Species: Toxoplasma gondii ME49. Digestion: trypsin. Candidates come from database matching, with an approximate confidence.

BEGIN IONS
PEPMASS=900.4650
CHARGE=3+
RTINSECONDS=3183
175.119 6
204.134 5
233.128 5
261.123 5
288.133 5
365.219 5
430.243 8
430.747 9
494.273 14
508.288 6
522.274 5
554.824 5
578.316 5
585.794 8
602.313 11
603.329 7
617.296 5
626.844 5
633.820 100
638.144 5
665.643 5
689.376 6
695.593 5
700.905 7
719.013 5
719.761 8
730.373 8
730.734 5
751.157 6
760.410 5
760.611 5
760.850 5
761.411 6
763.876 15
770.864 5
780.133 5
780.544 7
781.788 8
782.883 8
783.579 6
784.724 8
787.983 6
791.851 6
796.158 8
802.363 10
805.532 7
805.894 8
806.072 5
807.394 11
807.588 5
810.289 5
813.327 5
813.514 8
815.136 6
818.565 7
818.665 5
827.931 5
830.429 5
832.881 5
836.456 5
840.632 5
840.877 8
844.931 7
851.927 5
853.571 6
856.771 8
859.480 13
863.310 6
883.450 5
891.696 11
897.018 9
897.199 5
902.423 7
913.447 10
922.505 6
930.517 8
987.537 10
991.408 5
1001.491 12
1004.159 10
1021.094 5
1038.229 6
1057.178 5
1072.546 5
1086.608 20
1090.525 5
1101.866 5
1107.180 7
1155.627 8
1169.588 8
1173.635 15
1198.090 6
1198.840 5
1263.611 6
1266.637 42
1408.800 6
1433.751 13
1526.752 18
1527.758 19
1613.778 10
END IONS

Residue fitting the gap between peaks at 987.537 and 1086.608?
That is a gap of 99.071, so it matches valine (V) (residue mass 99.068).

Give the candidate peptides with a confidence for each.
AHGAVGPVAVAGVSPYPPAVGDGAPSDVGK
Posterior probability: 99%
Alternative assignments: none close

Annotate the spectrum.
204.134 y2 | 233.128 internal PY-CO | 261.123 internal PY | 365.219 internal PPAV | 430.243 b10^2 | 430.747 b10^2 isotope | 494.273 b12^2 | 578.316 b14-H2O^2 | 602.313 y6 | 626.844 b15-H2O^2 | 633.820 y14^2 | 689.376 b8 | 730.373 y8 | 760.410 b9 | 763.876 y16^2 | 807.394 y17^2 | 859.480 b10 | 902.423 y10 | 930.517 b11 | 987.537 b12 | 1001.491 y11 | 1086.608 b13 | 1155.627 b14-H2O | 1169.588 y13 | 1173.635 b14 | 1266.637 y14 | 1433.751 b16 | 1526.752 y16 | 1527.758 y16 isotope | 1613.778 y17

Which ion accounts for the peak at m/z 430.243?
You are looking at b10^2 at m/z 430.243, which corresponds to the first 10 residues (AHGAVGPVAV), charge 2+.

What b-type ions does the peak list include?
b8, b9, b10, b11, b12, b13, b14 and b16.

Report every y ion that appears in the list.
y2, y6, y8, y10, y11, y13, y14, y16 and y17.